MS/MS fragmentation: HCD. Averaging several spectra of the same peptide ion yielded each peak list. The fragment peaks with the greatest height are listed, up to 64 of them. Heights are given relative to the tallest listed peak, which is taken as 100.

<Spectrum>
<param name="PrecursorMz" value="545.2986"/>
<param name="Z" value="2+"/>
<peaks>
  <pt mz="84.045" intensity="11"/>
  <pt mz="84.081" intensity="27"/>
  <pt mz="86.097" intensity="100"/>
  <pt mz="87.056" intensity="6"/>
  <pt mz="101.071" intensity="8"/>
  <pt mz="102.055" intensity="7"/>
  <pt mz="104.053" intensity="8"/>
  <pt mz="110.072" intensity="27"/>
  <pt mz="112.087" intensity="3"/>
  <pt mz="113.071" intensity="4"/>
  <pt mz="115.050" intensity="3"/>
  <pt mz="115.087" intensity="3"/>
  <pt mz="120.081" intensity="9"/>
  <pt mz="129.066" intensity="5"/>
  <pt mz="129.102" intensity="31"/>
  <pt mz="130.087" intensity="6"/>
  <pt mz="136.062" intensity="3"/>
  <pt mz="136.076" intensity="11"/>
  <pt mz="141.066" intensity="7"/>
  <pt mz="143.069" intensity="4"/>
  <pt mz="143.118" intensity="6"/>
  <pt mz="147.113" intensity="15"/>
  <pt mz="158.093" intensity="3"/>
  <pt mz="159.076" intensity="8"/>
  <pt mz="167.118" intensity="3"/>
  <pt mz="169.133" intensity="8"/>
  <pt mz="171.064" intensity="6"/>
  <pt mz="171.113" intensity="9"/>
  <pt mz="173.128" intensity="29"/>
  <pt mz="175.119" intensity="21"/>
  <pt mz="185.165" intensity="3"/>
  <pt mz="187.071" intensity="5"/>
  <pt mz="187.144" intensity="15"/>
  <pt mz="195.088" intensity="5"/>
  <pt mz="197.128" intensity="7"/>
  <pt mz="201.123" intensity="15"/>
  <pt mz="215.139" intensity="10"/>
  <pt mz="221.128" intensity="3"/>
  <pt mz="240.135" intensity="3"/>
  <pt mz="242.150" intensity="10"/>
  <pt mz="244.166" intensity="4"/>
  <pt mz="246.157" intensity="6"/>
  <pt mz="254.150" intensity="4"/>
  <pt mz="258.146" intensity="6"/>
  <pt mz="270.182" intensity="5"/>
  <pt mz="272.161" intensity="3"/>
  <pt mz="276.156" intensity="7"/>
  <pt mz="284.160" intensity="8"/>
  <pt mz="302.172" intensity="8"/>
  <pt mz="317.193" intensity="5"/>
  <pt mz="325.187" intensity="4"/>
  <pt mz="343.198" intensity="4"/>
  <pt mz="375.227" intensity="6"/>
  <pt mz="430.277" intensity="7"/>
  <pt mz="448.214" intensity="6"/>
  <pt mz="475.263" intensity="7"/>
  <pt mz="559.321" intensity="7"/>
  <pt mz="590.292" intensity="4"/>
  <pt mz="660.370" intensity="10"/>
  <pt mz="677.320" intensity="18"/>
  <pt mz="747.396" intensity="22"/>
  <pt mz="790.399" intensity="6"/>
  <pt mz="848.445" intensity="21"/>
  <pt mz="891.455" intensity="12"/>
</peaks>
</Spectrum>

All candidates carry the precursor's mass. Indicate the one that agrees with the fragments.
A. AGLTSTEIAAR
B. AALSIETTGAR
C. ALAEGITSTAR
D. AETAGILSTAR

Selected: A, AGLTSTEIAAR.

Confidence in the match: 99%
Identified fragments: {"175.119": "y1", "246.157": "y2", "317.193": "y3", "430.277": "y4", "559.321": "y5", "660.370": "y6", "747.396": "y7", "848.445": "y8", "129.066": "b2", "242.150": "b3", "343.198": "b4", "158.093": "y1-NH3", "325.187": "b4-H2O", "101.071": "a2", "254.150": "internal GLT-H2O", "272.161": "internal GLT", "284.160": "internal LTS-H2O", "302.172": "internal LTS", "84.045": "immonium E-H2O", "86.097": "immonium L/I", "102.055": "immonium E", "112.087": "immonium R-NH3"}